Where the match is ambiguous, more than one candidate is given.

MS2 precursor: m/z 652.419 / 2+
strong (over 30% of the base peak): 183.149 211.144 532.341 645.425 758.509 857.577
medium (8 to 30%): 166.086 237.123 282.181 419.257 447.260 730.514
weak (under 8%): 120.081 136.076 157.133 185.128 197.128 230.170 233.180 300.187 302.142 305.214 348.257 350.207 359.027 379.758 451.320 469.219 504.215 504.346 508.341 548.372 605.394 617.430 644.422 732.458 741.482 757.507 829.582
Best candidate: [+304.2071]-NILLVPIAF (0.99)
Elemental formula: C58[13C]7H107N11[15N]2O14
Theoretical neutral mass: 1302.8236 Da
Share of listed intensity explained: 92%
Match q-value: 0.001
Precursor neutral mass: 1302.823 Da
Peptide ends: one end was not made by the enzyme
Fragment assignments: b4 = 758.51 | b3 = 645.43 | int. PI-CO = 183.15 | b5 = 857.58 | b2 = 532.34 | int. PI = 211.14 | int. PIA = 282.18 | b1 = 419.26 | y4 = 447.26 | y1 = 166.09 | y2 = 237.12 | a4 = 730.51 | immonium F = 120.08 | a2 = 504.35 | a5 = 829.58 | a3 = 617.43 | int. IA = 185.13 | whole tag = 305.21 | int. VP = 197.13 | b4-NH3 = 741.48 | y3 = 350.21 | int. IA-CO = 157.13

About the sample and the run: The sample under study is from Rattus norvegicus. Sample conditions: material: hippocampus; time: young adult (8 weeks old at start); tmt mix: ethanol gavage and water gavage rats; fraction: 23. Proteolytic enzyme: trypsin. Acquisition instrument: Q Exactive HF.